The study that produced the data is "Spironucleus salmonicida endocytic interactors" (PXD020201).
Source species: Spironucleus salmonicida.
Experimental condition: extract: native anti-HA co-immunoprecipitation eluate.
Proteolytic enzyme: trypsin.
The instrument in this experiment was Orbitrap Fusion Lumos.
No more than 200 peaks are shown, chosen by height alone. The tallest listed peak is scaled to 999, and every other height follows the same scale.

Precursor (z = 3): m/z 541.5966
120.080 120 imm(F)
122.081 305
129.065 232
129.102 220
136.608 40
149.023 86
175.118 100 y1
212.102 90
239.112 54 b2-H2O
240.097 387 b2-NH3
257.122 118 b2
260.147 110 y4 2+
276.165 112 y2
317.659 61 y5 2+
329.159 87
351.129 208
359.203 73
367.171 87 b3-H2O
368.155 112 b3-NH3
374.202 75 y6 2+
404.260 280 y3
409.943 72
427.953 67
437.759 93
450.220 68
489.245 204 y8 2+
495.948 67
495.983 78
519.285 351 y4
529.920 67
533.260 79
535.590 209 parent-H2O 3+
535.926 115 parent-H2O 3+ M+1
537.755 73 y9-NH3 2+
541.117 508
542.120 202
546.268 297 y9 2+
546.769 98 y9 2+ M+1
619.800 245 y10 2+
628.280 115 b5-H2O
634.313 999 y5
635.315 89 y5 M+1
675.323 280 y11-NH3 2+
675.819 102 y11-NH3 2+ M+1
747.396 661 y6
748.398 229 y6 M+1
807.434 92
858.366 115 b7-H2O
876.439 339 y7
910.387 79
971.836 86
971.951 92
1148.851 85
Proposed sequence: QQQFNTEIDDKTR
Match confidence: near certain
Modifications: none; Formula: C67H107N21O26; Calculated mass: 1621.7696 Da; Precursor error: -1.0 ppm; Backbone bonds with an ion: 11 of 12; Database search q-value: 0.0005; From protein: DNA polymerase (SS50377_17310, V6LQH5); Species: Spironucleus salmonicida